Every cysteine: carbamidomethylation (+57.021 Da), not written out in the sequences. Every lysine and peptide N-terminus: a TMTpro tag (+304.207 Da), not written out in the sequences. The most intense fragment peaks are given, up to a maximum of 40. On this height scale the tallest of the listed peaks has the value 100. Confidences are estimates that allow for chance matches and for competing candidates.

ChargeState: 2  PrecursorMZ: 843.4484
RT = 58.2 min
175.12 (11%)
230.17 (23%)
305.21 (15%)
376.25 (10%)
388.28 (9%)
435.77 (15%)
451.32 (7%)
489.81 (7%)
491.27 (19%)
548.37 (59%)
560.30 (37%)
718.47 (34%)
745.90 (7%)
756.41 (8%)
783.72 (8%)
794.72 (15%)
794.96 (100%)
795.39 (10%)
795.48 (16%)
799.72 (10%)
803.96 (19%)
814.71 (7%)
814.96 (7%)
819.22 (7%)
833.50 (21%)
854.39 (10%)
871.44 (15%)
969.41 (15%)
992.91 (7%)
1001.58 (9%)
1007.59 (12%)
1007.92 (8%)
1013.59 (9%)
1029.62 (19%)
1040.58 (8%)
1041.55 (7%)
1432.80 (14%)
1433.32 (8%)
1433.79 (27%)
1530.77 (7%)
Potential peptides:
* ADS[Phospho]PVNGLPK [confident, 99%]
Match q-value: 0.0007
Measured neutral mass: 1684.882 Da
Order taken from the database: S3-V5, G7-L8
Peak annotations: 451.32: y1 +K | 548.37: y2 +P | 718.47: y4 +GL | 376.25: b1 +A | 491.27: b2 +D | 854.39: b5 +S[Phospho]PV | 560.30: b3-H3PO4 | 756.41: b5-H3PO4 | 305.21: intact tag

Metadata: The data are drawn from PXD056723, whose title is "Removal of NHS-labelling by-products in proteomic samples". Species listed for the study: Homo sapiens and Bos taurus. The sample: strain: Expi293; material: cell line tryptic peptides; treatment: pooled quench conditions; extract: phosphopeptide enriched (Zr IMAC); pooled channels: Tris, hydroxylamine, methylamine quench. The peptides result from digestion with trypsin. Instrument = Orbitrap Ascend; fragmentation = HCD.